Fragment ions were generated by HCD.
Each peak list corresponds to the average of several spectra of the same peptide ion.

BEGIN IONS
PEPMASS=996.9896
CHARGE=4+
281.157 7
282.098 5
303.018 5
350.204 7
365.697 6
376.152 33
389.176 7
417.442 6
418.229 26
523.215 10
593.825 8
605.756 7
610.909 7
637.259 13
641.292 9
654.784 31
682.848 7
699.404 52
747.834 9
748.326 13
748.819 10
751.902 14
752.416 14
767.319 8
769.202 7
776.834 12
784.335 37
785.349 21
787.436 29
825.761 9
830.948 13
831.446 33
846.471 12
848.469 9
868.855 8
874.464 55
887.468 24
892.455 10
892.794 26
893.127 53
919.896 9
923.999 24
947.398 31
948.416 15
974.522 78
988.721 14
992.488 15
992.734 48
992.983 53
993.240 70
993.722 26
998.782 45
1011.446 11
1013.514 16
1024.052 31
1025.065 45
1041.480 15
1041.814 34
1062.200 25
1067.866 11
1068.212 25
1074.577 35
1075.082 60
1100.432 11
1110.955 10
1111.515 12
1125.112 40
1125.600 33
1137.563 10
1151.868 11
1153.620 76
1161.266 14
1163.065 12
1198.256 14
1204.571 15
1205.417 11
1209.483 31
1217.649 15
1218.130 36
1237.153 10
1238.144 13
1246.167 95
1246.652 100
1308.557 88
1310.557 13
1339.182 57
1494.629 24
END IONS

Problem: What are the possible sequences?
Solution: {"DM[Oxidation]IFNFYFDVWGQGTTVTVSSASTKGPSVFPLAPSSK": "99%"}

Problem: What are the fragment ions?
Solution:
y4	418.23
y7	699.40
y7++	350.20
y8	846.47
y12++	593.83
y15++	751.90
y16++	787.44
y17++	830.95
y18++	874.46
y19++	924.00
y20++	974.52
y21++	1024.05
y22++	1074.58
y23++	1125.11
y24++	1153.62
y25++	1217.65
y26++	1246.17
y27++	1339.18
y27+++	893.13
y30+++	1013.51
y31+++	1067.87
b3	376.15
b4	523.22
b5	637.26
b6	784.34
b7	947.40
b9	1209.48
b10	1308.56
b11	1494.63
y26-H2O++	1237.15
b6-NH3	767.32
precursor-H2O++++	992.49
precursor-NH3++++	992.73
y15++ iso1	752.42
b6 iso1	785.35
b7 iso1	948.42
precursor-NH3++++ iso1	992.98
precursor-NH3++++ iso2	993.24
y31+++ iso1	1068.21
y22++ iso1	1075.08
y23++ iso1	1125.60
y26++ iso1	1246.65